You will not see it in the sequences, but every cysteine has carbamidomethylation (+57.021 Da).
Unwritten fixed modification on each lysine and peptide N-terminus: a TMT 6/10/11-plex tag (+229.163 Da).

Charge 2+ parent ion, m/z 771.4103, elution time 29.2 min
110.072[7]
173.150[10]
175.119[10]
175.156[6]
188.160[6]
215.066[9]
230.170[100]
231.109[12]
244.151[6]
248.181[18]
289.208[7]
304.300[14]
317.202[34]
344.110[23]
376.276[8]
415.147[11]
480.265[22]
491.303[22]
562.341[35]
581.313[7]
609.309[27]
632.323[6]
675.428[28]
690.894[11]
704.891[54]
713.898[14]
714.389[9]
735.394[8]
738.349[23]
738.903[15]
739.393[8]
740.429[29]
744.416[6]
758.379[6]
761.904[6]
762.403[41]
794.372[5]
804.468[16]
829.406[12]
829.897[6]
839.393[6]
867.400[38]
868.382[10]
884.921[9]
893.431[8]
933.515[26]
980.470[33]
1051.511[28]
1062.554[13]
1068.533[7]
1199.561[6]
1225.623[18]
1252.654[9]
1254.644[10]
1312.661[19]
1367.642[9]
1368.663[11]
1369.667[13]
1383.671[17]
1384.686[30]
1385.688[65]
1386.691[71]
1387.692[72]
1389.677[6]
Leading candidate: SYEEELAKD
Confidence: 99%
Next best: none in contention
Theoretical neutral mass: 1540.8026 Da | Observed mass: 1540.806 Da
Peak identities:
491.303 → y2 +KD
562.341 → y3 +A
675.428 → y4 +L
804.468 → y5 +E
933.515 → y6 +E
1062.554 → y7 +E
1225.623 → y8 +Y
317.202 → b1 +S
480.265 → b2 +Y
609.309 → b3 +E
738.349 → b4 +E
867.400 → b5 +E
980.470 → b6 +L
1051.511 → b7 +A
704.891 → b8^2+ +K
289.208 → a1
581.313 → a3
762.403 → precursor-18^2+
230.170 → tag ion

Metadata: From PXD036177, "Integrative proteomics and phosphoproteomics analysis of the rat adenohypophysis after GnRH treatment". Biological source: Rattus norvegicus. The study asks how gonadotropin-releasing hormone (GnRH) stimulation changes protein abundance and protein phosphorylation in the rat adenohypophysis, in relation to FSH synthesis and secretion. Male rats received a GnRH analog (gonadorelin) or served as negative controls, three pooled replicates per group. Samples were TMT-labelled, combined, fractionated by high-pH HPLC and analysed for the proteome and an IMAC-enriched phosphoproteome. The sample: material: adenohypophysis; multiplexed conditions: negative control and GnRH (gonadorelin) treated. The protein sample was treated with trypsin for digestion. Mass spectrometer Q Exactive HF, fragmentation HCD.